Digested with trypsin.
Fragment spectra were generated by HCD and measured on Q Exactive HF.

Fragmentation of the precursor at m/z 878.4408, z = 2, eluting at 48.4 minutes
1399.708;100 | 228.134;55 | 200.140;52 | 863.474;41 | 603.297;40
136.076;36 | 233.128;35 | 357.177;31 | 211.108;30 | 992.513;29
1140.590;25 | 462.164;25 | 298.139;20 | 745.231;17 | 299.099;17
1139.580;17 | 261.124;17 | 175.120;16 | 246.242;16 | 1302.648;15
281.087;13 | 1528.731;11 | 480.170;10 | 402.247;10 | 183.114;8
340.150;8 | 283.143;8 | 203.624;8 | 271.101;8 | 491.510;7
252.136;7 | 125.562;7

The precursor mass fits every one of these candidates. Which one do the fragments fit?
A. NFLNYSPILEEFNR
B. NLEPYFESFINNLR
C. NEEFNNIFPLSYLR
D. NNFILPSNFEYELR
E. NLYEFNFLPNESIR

Option: B; peptide: NLEPYFESFINNLR. Matched b and y ions per candidate: 1 for A, 10 for B, 1 for C, 1 for D and 3 for E.

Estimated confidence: 0.99
Assignments: y1 = 175.120; y3 = 402.247; y7 = 863.474; y8 = 992.513; y9 = 1139.580; y10 = 1302.648; y11 = 1399.708; y12 = 1528.731; b2 = 228.134; b3 = 357.177; b2-NH3 = 211.108; b3-NH3 = 340.150; a2 = 200.140; internal PY-CO = 233.128; internal PY = 261.124; imm. Y = 136.076